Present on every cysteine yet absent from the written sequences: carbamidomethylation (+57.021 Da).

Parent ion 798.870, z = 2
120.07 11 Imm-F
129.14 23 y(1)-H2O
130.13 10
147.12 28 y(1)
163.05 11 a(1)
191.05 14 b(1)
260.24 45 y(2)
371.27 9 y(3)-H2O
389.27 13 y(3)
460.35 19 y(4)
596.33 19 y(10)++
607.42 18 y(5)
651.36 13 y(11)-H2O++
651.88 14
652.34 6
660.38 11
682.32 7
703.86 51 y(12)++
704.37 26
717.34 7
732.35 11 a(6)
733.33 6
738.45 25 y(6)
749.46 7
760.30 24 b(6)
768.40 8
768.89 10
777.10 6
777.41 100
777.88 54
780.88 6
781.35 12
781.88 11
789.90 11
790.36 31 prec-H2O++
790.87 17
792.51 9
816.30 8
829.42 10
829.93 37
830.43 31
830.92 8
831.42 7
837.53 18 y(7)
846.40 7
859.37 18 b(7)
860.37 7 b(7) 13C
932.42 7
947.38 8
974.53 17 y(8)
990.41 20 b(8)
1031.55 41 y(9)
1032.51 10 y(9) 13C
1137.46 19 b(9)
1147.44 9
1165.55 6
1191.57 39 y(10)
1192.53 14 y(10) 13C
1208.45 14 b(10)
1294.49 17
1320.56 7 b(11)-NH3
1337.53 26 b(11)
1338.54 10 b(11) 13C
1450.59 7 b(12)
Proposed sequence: (+43.01)-FSQCGHVMFAEIK
Estimated confidence: 0.80
Neutral mass: 1595.725 Da

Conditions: Organism of origin: Homo sapiens. The proteins underwent trypsin digestion. Measured on Orbitrap Fusion Lumos (HCD). Fragment tolerance: 0.5 m/z.